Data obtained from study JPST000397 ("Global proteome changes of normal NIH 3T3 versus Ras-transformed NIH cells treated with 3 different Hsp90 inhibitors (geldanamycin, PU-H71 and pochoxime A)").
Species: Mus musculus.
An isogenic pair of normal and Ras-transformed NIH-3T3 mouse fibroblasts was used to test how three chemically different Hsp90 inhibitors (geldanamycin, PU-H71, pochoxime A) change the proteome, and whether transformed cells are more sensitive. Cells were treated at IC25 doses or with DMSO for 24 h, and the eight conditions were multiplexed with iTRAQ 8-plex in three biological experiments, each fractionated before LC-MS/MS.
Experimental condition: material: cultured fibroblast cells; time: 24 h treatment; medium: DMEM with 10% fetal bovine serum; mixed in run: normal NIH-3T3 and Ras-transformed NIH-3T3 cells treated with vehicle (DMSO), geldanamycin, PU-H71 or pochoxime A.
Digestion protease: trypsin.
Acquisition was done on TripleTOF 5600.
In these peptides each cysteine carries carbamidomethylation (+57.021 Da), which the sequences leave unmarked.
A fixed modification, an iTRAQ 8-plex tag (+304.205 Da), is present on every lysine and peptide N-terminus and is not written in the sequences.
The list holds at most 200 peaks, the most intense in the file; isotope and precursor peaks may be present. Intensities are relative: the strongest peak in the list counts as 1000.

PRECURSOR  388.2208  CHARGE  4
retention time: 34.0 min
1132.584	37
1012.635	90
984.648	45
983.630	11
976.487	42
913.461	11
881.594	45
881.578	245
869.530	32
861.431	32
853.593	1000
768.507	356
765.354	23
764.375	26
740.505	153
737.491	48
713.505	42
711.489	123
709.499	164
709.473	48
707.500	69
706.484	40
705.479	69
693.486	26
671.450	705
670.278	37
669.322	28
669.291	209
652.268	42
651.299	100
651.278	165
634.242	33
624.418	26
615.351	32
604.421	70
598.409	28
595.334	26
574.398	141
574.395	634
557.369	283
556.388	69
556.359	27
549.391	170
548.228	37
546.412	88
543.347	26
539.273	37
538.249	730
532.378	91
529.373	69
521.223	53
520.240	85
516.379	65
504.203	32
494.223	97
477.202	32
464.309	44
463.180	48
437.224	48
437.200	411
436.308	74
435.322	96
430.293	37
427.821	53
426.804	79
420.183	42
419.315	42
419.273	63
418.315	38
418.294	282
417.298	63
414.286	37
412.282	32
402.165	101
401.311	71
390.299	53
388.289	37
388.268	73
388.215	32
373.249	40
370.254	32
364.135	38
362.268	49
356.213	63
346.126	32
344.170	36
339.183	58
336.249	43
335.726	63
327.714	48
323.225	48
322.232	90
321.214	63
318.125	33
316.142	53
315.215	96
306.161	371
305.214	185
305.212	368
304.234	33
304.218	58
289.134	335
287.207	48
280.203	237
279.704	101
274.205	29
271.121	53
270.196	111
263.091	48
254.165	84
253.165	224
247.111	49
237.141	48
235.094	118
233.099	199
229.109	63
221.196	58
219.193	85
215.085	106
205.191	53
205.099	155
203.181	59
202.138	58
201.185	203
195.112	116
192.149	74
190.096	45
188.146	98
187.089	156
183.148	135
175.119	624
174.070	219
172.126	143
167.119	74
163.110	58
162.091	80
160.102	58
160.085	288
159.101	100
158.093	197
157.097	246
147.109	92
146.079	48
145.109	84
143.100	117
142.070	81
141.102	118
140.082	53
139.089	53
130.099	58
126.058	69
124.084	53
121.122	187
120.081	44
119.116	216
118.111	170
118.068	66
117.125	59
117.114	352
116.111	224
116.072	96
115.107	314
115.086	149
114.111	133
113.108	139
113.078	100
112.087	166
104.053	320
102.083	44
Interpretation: LRPPIMTMMR
Reliability: 0.99
Molecular formula: C60[13C]7H120N19[15N]O15S3
Precursor mass error: -4.4 ppm
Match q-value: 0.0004
Neutral mass: 1548.854 Da
Residues the ladder does not order: none
Peak labels:
175.119,y1
306.161,y2
437.200,y3
538.249,y4
669.291,y5
976.487,y8
1132.584,y9
418.294,b1
574.398,b2
671.450,b3
768.507,b4
881.578,b5
1012.635,b6
158.093,y1-NH3
289.134,y2-NH3
520.240,y4-H2O
521.223,y4-NH3
651.278,y5-H2O
652.268,y5-NH3
764.375,y6-H2O
765.354,y6-NH3
861.431,y7-H2O
556.388,b2-H2O
557.369,b2-NH3
327.714,b3-NH3²⁺
390.299,a1
546.412,a2
740.505,a4
853.593,a5
346.126,int. MTM-H2O
364.135,int. MTM
104.053,imm(M)
112.087,imm(R-NH3)
305.214,whole tag
113.108,reporter ion
114.111,reporter ion
115.107,reporter ion
116.111,reporter ion
117.114,reporter ion
118.111,reporter ion
119.116,reporter ion
121.122,reporter ion